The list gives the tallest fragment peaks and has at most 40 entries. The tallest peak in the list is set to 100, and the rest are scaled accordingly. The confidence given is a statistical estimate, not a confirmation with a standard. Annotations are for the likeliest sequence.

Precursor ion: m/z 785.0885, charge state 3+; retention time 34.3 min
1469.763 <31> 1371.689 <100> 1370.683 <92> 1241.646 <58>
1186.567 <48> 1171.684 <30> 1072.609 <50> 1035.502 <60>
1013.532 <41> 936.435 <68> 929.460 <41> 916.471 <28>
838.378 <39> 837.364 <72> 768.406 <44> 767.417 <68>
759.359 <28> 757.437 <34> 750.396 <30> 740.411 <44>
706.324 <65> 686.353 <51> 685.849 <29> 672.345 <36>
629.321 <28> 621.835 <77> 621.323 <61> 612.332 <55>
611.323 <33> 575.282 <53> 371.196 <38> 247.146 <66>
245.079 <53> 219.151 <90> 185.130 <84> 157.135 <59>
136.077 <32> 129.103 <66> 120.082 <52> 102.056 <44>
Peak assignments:
575.282  y6
706.324  y7
837.364  y8
936.435  y9
1035.502  y10
247.146  b2
129.103  y1-H2O
219.151  a2
120.082  Imm-F
136.077  Imm-Y
Suggested sequence: VFLDKYKPDLVVVMMGANDAK
P(correct): 0.90
Elemental formula: C107H173N25O30S2
Precursor error: +9.1 ppm
Cleavages seen: 6 of 20
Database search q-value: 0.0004

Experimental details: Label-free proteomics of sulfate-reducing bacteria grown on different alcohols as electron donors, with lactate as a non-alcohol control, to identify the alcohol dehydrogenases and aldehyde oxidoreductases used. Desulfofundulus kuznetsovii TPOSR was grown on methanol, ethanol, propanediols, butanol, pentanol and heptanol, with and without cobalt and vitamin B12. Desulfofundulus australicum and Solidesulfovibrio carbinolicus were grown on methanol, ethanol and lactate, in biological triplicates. The protease here was trypsin. Fragmentation by HCD; spectra measured on Orbitrap Exploris 480.